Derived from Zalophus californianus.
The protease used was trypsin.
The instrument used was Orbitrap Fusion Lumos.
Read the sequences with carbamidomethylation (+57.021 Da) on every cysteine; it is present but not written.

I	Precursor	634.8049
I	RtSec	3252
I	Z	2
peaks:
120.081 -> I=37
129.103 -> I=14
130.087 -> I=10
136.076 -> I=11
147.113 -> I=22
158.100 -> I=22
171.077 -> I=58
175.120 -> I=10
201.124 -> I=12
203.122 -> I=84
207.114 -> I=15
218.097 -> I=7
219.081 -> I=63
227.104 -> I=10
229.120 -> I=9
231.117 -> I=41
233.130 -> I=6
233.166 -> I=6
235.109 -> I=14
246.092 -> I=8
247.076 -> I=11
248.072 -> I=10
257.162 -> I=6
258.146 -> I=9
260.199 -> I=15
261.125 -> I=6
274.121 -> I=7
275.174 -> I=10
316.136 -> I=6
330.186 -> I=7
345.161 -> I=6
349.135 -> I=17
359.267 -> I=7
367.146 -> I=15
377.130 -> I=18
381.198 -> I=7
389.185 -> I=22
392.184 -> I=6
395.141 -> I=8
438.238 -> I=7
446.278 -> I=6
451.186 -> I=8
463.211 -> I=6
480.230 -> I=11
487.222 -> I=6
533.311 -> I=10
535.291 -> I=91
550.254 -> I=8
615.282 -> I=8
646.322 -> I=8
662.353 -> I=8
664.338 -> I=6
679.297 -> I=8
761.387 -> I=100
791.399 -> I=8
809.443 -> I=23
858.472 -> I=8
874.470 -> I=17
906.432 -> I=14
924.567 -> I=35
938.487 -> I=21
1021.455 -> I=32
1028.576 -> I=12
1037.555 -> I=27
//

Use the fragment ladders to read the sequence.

The precursor m/z of 634.8049 at charge 2+ translates to a neutral mass of 1267.595 Da.

Here is the y series, read from the C-terminus and starting from water plus a proton (19.018):
y1 147.113: +128.095 = K
y2 275.174: +128.061 = Q
y3 438.238: +163.064 = Y
y4 535.291: +97.053 = P
y5 664.338: +129.047 = E
y6 761.387: +97.049 = P
y7 874.470: +113.083 = L/I
End of the y ladder to MH+: 394.13 = residues left unassigned

b-ion ladder, read starting at the N-terminus, from a single proton (1.007):
b2 248.072: +247.065 = a mass that would fit C(+57.02) + S
b3 395.141: +147.069 = F

These singly charged ions give only part of the sequence: <gap 247.065>FLPEPYQK. Each L may be isoleucine.

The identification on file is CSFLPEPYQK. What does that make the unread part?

247.065 Da is C[+57.0215]S, whose residues add up to 247.063.
Its calculated mass is 1267.591 Da, and the precursor gives 1267.595.

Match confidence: 0.99
Peak annotations: {"761.387": "y6", "535.291": "y4", "120.081": "imm F", "147.113": "y1", "389.185": "int PYQ", "377.130": "b3-H2O", "874.470": "y7", "367.146": "a3", "129.103": "y1-H2O", "136.076": "imm Y", "275.174": "y2", "130.087": "y1-NH3", "248.072": "b2", "258.146": "y2-NH3", "615.282": "int PEPYQ", "395.141": "b3", "646.322": "y5-H2O", "381.198": "y6^2", "438.238": "y3", "257.162": "y2-H2O", "664.338": "y5", "487.222": "int PEPY"}